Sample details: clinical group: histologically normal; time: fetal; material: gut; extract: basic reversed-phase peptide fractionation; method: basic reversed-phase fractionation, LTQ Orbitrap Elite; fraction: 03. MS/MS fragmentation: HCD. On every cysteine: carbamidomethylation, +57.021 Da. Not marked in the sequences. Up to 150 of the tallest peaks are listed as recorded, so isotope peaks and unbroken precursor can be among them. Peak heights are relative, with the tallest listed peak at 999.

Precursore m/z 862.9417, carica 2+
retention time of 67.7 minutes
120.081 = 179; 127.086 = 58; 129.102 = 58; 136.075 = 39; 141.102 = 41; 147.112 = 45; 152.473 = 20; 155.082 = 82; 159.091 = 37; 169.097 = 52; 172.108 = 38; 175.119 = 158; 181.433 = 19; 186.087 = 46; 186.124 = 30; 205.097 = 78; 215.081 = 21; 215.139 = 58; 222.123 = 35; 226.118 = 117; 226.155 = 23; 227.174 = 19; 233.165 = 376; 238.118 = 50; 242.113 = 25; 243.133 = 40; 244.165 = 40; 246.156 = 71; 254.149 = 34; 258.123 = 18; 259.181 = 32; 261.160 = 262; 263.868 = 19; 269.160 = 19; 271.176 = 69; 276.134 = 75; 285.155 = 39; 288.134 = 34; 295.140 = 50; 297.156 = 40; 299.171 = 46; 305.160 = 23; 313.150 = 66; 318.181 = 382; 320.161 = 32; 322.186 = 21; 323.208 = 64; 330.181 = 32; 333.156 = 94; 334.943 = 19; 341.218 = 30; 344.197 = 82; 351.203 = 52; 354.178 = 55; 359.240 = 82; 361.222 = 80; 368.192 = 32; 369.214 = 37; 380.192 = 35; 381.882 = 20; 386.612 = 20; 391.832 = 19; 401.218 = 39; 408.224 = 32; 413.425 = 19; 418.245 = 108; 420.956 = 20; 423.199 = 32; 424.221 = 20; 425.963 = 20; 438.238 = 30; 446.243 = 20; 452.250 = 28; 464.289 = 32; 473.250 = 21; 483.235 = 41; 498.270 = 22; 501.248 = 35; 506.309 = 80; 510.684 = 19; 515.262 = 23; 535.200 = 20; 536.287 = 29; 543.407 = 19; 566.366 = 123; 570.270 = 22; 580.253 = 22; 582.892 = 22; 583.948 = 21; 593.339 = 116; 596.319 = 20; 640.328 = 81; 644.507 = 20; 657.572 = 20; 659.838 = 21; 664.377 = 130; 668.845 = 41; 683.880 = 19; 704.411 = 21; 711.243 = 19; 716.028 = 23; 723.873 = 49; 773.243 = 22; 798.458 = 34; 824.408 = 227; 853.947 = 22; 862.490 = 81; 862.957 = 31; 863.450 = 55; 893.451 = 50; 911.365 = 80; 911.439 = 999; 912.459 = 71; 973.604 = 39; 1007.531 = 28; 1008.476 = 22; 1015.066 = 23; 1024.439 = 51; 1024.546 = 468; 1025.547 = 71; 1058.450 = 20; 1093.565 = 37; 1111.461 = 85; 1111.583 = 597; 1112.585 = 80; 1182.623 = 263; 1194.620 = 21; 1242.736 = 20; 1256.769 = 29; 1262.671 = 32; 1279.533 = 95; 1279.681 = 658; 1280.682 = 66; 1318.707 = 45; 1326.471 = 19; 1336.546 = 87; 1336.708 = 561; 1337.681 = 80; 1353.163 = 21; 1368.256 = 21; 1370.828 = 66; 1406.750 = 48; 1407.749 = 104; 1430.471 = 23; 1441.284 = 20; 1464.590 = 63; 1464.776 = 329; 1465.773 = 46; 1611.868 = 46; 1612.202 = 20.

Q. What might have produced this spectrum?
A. LFGAGPASISCASFLAR (prob. 0.99)

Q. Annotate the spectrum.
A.
m/z 120.08: F immonium
m/z 175.12: y1
m/z 186.09: GAG internal
m/z 226.12: AGP internal
m/z 233.17: a2
m/z 246.16: y2
m/z 261.16: b2
m/z 276.13: FGA internal
m/z 297.16: AGPA internal
m/z 313.15: GPAS internal
m/z 318.18: b3
m/z 333.16: FGAG internal
m/z 359.24: y3
m/z 369.21: PASI internal
m/z 418.25: a5
m/z 446.24: b5
m/z 506.31: y4
m/z 593.34: y5
m/z 596.32: b7-H2O
m/z 640.33: y12++
m/z 659.84: y13-H2O++
m/z 664.38: y6
m/z 824.41: y7
m/z 911.44: y8

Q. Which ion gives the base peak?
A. Peak at m/z 911.439, assigned y8: the last 8 residues (SCASFLAR), charge 1+.

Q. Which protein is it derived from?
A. Dihydropyrimidine dehydrogenase [NADP(+)] (DPYD, Q12882), residues 192 to 208.